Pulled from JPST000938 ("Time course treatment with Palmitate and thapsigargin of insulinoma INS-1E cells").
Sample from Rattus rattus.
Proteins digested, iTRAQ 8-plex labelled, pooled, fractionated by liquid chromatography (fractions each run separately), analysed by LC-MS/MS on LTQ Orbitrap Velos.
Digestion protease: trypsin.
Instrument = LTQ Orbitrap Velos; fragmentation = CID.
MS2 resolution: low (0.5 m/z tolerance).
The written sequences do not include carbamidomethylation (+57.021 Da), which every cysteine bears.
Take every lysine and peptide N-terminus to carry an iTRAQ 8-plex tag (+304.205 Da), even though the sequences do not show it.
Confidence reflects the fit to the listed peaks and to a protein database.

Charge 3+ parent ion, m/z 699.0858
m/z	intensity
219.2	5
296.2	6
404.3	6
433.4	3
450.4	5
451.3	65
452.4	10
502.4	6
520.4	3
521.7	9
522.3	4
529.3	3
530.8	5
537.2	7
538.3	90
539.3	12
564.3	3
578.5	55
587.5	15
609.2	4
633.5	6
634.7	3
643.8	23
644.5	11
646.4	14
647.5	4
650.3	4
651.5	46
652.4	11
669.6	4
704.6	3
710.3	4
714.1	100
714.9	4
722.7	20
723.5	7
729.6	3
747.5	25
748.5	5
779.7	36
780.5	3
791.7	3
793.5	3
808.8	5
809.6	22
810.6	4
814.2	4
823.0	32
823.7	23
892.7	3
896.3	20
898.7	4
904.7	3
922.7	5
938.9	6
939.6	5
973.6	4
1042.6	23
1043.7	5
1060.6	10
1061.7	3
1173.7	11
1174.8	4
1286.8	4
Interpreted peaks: 451.3 is y1; 538.3 is y2; 651.5 is y3; 809.6 is y5; 922.7 is y6; 404.3 is b1; 646.4 is b3; 747.5 is b4; 973.6 is b6; 1060.6 is b7; 530.8 is b7(2+); 1173.7 is b8; 587.5 is b8(2+); 1286.8 is b9; 643.8 is b9(2+); 779.7 is b12(2+); 823.0 is b13(2+); 433.4 is y1-H2O; 520.4 is y2-H2O; 633.5 is y3-H2O; 1042.6 is b7-H2O; 578.5 is b8-H2O(2+); 714.1 is b11-H2O(2+); 722.7 is y4 or b11(2+); 452.4 is y1+i; 539.3 is y2+i; 634.7 is y3-H2O+i; 647.5 is b3+i; 652.4 is y3+i; 748.5 is b4+i; 810.6 is y5+i; 1043.7 is b7-H2O+i; 1061.7 is b7+i; 1174.8 is b8+i
Hits: {"VEITPESILSALSK": "99%"}
Calculated monoisotopic mass: 2094.2397 Da
Error: -2.0 ppm
Residues the ladder does not order: E2-I3, P5-E6, S10-A11